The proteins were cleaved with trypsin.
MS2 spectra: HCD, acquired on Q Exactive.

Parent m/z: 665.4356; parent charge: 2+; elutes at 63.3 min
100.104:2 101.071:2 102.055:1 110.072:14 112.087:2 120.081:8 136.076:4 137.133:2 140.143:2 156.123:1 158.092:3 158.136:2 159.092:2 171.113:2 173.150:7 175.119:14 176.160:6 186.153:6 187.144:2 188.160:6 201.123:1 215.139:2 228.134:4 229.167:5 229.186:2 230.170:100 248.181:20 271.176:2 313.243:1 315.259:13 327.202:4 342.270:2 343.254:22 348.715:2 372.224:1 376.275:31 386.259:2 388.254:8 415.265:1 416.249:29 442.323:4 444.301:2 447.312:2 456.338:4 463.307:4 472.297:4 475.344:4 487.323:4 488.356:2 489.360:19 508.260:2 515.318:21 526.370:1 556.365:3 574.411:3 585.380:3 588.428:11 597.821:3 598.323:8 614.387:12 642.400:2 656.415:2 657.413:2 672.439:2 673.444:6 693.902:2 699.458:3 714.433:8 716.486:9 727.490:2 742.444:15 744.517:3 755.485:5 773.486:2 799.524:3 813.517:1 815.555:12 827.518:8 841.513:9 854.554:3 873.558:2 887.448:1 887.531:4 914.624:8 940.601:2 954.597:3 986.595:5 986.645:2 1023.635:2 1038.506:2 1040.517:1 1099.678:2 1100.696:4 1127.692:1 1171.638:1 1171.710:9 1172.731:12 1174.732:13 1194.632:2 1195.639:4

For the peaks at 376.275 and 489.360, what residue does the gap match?
The match is leucine or isoleucine (L/I): gap 113.085, residue mass 113.084.

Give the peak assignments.
ion	m/z
y1 +K[+229.1629]	376.275
y2 +L	489.360
y3 +V	588.428
y4 +Q	716.486
y5 +V	815.555
y6 +V	914.624
b1 +[+229.1629]-W	416.249
b2 +V	515.318
b3 +V	614.387
b4 +Q	742.444
b5 +V	841.513
b6 +L	954.597
y4-NH3	699.458
a1	388.254
a2	487.323
a5	813.517
int VVQ	327.202
Q immonium	101.071
W immonium	159.092
cleaved tag	230.170

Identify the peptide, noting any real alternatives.
[+229.1629]-WVVQVLK[+229.1629] (99%)
Likely also present: [+229.1629]-LIEGLVVK[+229.1629] (2+), giving b2 456.338, y2 475.344, y3 574.411, b3 585.380, b4 642.400, y5 744.517, b5 755.485, b6 854.554, y6 873.558, y7 986.645